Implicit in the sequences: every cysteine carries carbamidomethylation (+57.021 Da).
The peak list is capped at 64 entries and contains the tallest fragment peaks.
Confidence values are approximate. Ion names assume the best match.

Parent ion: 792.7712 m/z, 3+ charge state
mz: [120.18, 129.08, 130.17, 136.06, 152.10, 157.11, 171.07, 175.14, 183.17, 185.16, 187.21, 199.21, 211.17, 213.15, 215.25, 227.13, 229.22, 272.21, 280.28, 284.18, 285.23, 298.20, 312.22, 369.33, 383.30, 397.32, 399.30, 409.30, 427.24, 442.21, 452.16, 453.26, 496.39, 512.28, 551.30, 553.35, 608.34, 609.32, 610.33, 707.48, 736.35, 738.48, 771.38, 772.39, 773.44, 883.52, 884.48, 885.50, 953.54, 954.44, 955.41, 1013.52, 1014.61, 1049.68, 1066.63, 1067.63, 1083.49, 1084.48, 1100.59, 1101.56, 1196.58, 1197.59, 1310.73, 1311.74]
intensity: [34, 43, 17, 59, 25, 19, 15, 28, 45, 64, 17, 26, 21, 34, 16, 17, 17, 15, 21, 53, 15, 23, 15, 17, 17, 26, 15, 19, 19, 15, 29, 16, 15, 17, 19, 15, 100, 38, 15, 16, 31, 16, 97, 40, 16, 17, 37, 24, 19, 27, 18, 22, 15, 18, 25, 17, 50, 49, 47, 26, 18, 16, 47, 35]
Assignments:
175.14 y1 +R
452.16 y3 +YN
551.30 y4 +V
608.34 y5 +G
771.38 y6 +Y
884.48 y7 +L
1013.52 y8 +E
1100.59 y9 +S
1310.73 y11 +PL
213.15 b2 +VI
284.18 b3 +A
397.32 b4 +L
199.21 b4++
496.39 b5 +V
1066.63 b11
157.11 y1-H2O
272.21 y2-NH3
1083.49 y9-NH3
1196.58 y10-NH3
707.48 b7-NH3
185.16 a2
369.33 a4
136.06 immonium Y
609.32 y5 M+1
772.39 y6 M+1
885.50 y7 M+1
1014.61 y8 M+1
1067.63 b11 M+1
1101.56 y9 M+1
1197.59 y10-NH3 M+1
1311.74 y11 M+1
Suggested sequence: VIALVNNLGATPLSELYGVYNR (very high)
Modified residues: none
Calculated monoisotopic mass: 2375.2849 Da
Precursor error: +2.9 ppm
Share of listed intensity explained: 60%
Cleavages seen: 13 of 21
Protein match: PEP-dependent dihydroxyacetone kinase, dihydroxyacetone-binding subunit DhaK (dhaK, P76015)
Taxon: Escherichia coli

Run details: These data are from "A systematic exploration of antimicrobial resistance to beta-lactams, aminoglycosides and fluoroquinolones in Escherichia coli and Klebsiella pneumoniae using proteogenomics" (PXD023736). In terms of species, the sample is from Escherichia coli. Recorded for this sample: material: cell pellet; medium: Mueller-Hinton II broth; time: overnight culture. Protease for the digest: trypsin. Mass spectrometer Orbitrap Fusion Lumos, fragmentation HCD. Expect fragment mass errors of up to 0.5 m/z.